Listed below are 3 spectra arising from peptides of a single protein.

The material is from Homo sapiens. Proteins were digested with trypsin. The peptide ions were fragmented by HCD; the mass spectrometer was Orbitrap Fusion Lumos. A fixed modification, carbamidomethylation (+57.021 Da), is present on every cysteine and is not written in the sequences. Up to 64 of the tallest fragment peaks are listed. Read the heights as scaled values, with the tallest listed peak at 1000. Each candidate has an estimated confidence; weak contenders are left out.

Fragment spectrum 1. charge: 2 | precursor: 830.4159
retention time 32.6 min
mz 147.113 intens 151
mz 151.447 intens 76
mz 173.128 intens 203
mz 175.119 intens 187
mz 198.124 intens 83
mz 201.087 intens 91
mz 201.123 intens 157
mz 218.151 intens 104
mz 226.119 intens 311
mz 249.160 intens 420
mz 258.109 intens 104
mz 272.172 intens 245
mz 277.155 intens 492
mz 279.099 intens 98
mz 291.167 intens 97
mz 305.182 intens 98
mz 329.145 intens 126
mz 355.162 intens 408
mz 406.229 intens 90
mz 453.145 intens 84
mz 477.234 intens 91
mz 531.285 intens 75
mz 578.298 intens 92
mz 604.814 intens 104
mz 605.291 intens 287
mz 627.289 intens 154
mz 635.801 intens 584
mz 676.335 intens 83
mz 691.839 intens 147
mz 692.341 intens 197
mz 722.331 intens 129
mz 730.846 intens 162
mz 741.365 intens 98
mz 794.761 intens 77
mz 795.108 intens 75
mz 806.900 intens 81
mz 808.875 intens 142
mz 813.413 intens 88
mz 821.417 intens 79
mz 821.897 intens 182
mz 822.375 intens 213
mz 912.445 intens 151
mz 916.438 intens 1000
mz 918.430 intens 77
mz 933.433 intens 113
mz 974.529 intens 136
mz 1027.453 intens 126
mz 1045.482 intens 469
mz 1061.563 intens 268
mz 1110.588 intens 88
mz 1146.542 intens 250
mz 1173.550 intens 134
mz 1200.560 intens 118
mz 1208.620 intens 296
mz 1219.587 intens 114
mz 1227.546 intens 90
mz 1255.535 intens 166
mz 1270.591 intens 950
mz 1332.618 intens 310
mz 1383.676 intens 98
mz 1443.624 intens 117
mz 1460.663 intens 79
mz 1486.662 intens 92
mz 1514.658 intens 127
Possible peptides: {"LYLPQEPTSEETPR": "99%"}
Peak labels: {"175.119": "y1", "198.124": "int PQ-28", "226.119": "int PQ", "249.160": "a2", "258.109": "int QE", "272.172": "y2", "277.155": "b2", "355.162": "int PQE", "627.289": "y11-17^2", "635.801": "y11^2", "692.341": "y12^2", "821.417": "parent-18^2", "821.897": "parent-17^2", "916.438": "y8", "1045.482": "y9", "1173.550": "y10", "1270.591": "y11", "1383.676": "y12"}

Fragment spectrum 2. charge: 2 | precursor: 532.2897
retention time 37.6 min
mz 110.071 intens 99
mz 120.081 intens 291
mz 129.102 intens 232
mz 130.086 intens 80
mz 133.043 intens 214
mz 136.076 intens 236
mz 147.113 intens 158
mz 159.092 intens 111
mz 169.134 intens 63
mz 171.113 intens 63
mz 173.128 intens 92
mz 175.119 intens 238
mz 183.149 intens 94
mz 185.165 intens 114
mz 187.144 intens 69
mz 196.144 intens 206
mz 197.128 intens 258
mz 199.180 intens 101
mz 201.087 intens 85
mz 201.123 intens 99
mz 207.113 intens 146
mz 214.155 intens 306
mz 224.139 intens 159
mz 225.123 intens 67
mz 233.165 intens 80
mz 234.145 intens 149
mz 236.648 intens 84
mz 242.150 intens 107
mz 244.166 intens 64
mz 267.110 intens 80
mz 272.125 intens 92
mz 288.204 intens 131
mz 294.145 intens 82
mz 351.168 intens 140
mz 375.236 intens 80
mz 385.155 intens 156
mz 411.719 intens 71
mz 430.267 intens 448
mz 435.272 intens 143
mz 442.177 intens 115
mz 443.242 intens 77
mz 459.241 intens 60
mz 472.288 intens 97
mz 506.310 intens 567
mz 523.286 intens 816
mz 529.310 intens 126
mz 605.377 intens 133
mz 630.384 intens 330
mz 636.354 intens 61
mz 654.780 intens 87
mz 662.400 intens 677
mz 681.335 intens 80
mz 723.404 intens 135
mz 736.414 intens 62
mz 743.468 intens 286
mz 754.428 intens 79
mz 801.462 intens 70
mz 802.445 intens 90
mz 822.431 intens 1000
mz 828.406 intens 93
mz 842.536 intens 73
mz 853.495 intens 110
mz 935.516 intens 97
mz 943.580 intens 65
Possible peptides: {"QLCGVAFLR": "99%"}
Peak labels: {"120.081": "F immonium", "133.043": "C(cam) immonium", "171.113": "int VA", "175.119": "y1", "214.155": "a2", "224.139": "b2-18", "225.123": "b2-17", "242.150": "b2", "288.204": "y2", "385.155": "b3-17", "411.719": "y7^2", "435.272": "y3", "442.177": "b4-17", "506.310": "y4", "523.286": "parent-18^2", "605.377": "y5", "662.400": "y6", "822.431": "y7", "935.516": "y8"}

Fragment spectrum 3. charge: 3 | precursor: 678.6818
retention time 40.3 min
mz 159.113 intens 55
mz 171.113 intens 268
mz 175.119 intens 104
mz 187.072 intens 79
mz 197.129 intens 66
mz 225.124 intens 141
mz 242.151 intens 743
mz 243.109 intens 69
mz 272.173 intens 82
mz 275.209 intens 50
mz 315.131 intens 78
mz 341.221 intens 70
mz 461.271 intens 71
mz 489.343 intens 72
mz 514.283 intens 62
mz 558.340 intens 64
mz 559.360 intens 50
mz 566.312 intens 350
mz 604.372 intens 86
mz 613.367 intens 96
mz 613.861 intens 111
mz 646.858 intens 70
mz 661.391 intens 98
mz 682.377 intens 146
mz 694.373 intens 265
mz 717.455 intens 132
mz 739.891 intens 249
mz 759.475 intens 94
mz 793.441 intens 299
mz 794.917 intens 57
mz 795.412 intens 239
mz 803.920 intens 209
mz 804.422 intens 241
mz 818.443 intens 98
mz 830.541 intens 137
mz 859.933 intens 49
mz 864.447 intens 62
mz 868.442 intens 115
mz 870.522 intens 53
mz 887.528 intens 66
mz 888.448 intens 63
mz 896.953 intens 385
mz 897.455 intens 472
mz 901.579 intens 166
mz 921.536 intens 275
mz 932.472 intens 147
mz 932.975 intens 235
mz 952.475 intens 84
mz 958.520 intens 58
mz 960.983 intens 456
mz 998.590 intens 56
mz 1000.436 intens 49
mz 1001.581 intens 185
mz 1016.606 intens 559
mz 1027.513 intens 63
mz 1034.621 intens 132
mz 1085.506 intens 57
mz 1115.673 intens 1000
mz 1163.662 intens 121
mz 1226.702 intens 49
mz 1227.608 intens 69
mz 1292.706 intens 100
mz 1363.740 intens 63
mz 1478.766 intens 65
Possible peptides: {"LGAGEQDAEEIKVQPFFR": "99%"}
Peak labels: {"171.113": "b2", "175.119": "y1", "187.072": "int GE", "242.151": "b3", "315.131": "int GEQ", "461.271": "y7^2", "566.312": "y4", "646.858": "y10^2", "682.377": "y11^2", "694.373": "y5", "739.891": "y12^2", "793.441": "y6", "794.917": "y13-18^2", "795.412": "y13-17^2", "803.920": "y13^2", "804.422": "y13^2 iso1", "859.933": "y14-17^2", "868.442": "y14^2", "888.448": "y15-17^2", "896.953": "y15^2", "897.455": "y15^2 iso1", "921.536": "y7", "932.472": "y16^2", "932.975": "y16^2 iso1", "952.475": "y17-17^2", "960.983": "y17^2", "1000.436": "b10", "1034.621": "y8", "1163.662": "y9", "1292.706": "y10", "1363.740": "y11", "1478.766": "y12"}

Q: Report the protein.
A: Serine/threonine-protein kinase N3 (PKN3, Q6P5Z2).

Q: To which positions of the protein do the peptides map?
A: QLCGVAFLR (379-387), LYLPQEPTSEETPR (516-529), LGAGEQDAEEIKVQPFFR (802-819).

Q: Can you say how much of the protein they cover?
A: 41 of 889 residues covered (5%).